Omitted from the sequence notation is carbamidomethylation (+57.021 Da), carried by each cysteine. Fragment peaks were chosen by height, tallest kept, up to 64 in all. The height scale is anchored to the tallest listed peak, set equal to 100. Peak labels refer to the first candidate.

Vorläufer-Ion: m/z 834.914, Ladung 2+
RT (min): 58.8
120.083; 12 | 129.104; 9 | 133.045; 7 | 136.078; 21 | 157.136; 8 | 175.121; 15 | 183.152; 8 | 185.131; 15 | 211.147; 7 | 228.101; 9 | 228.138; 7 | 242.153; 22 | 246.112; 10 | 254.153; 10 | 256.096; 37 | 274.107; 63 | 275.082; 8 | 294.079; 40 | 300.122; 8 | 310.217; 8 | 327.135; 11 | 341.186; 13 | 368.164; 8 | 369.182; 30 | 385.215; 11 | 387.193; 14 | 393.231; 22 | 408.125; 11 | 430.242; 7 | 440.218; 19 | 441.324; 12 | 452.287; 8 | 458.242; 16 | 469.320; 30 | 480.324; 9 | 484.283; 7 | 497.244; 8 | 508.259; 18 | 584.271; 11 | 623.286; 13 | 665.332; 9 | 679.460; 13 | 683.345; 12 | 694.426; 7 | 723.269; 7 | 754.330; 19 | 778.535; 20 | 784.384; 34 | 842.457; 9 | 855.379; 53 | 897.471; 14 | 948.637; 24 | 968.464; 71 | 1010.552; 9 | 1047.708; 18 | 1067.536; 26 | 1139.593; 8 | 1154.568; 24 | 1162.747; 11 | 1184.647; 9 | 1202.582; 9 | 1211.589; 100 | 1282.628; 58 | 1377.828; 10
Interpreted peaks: 175.121 = y1 +R, 393.231 = y3 +AF, 508.259 = y4 +D, 623.286 = y5 +D, 754.330 = y6 +M, 855.379 = y7 +T, 968.464 = y8 +L, 1067.536 = y9 +V, 1154.568 = y10 +S, 1211.589 = y11 +G, 1282.628 = y12 +A, 274.107 = b3 +DGT, 387.193 = b4 +L, 256.096 = b3-H2O, 369.182 = b4-H2O, 440.218 = b5-H2O, 497.244 = b6-H2O, 584.271 = b7-H2O, 683.345 = b8-H2O, 246.112 = a3, 157.136 = internal LA-CO, 185.131 = internal LA, 242.153 = internal LAG, 120.083 = imm F
Rank 1: DGTLAGSVLTMDDAFR
Confidence: 0.99
Calculated monoisotopic mass: 1667.7825 Da; From protein: N-acetylglucosamine-6-phosphate deacetylase (nagA, A0A1D2LZL7); Position in protein: 301-316; Observed mass: 1667.813 Da; Order not fixed by the main ion series: D1-T3, A14-F15

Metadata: Sample details: material: bacterial cells; medium: meat simulation medium; time: exponential growth phase. enzyme=trypsin. How were the spectra acquired? On Q Exactive HF-X, using HCD.